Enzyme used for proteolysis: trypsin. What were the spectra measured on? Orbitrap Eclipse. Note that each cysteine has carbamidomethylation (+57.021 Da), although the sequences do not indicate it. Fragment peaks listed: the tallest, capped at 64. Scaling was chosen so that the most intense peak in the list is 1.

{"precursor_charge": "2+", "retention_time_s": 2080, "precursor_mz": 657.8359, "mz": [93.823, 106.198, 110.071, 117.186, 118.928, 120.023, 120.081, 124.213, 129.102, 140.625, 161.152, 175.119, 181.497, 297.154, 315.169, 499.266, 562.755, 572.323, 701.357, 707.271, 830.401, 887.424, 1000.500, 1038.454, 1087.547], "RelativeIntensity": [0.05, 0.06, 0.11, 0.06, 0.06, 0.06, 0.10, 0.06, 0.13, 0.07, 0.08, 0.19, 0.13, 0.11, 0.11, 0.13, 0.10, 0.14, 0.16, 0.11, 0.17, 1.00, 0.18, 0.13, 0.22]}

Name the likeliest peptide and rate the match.
AGVSLGEETGPAAR [high]

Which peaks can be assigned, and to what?
175.119 is y1, 297.154 is b4-H2O, 315.169 is b4, 572.323 is y6, 701.357 is y7, 830.401 is y8, 887.424 is y9, 1000.500 is y10, 1087.547 is y11

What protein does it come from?
Ubiquitin carboxyl-terminal hydrolase (TGME49_277895, S8G1F0), residues 1987 to 2000.

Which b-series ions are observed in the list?
b4.

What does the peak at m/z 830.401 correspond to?
m/z: 830.401 | Ion: y8 | Description: the last 8 residues (EETGPAAR), charge 1+